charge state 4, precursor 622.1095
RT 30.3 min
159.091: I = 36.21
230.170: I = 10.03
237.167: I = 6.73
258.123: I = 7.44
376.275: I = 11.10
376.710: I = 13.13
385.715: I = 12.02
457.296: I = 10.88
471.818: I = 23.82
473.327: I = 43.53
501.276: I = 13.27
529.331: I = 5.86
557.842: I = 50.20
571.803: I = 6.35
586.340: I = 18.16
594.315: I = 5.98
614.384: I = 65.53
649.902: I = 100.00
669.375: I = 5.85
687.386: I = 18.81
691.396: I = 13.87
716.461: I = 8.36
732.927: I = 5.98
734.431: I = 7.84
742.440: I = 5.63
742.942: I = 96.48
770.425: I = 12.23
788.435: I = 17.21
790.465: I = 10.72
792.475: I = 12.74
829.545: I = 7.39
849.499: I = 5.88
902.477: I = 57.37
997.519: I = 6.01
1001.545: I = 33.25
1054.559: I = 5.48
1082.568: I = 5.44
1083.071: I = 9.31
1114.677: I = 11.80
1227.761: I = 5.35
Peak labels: 716.461 (y4) | 829.545 (y5 +I) | 471.818 (y6(2+) +I) | 529.331 (y7(2+) +D) | 1114.677 (y8 +G) | 557.842 (y8(2+)) | 1227.761 (y9 +L) | 614.384 (y9(2+)) | 649.902 (y10(2+) +A) | 742.942 (y11(2+) +W) | 792.475 (y12(2+) +V) | 849.499 (y13(2+) +N) | 457.296 (b2 +[+229.1629]-VQ) | 586.340 (b3 +E) | 687.386 (b4 +T) | 788.435 (b5 +T) | 902.477 (b6 +N) | 1001.545 (b7 +V) | 734.431 (y11-17(2+)) | 669.375 (b4-18) | 770.425 (b5-18) | 258.123 (internal-WA) | 159.091 (imm. W) | 230.170 (tag ion)
Leading candidate: [+229.1629]-VQETTNVWALGDIISK[+229.1629]PR
Conf.: near certain
Mods: a TMT 6/10/11-plex tag on the N-terminus and a TMT 6/10/11-plex tag on K16
Monoisotopic mass: 2484.4106 Da
Error: -0.7 ppm
Matched intensity: 78%
Cleavages seen: 13 of 17
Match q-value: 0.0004
Organism: Chaetomium thermophilum
Observed mass: 2484.409 Da
Order not fixed by the main ion series: V1-Q2, S15-R18

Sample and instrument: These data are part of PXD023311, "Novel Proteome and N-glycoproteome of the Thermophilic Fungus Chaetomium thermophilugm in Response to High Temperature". Sample origin: Thermochaetoides thermophila. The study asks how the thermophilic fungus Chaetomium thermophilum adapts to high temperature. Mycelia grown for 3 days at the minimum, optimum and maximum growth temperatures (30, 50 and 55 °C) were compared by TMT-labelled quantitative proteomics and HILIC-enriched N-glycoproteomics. The sample: strain: CGMCC 3.17990; material: mycelium; medium: CCM medium; time: 3 days growth; temperature: 30, 50 and 55 °C mixed in one TMT set; fraction: 2. Enzymatic digestion was performed using trypsin. For these measurements the instrument was Q Exactive Plus and fragmentation was done by HCD.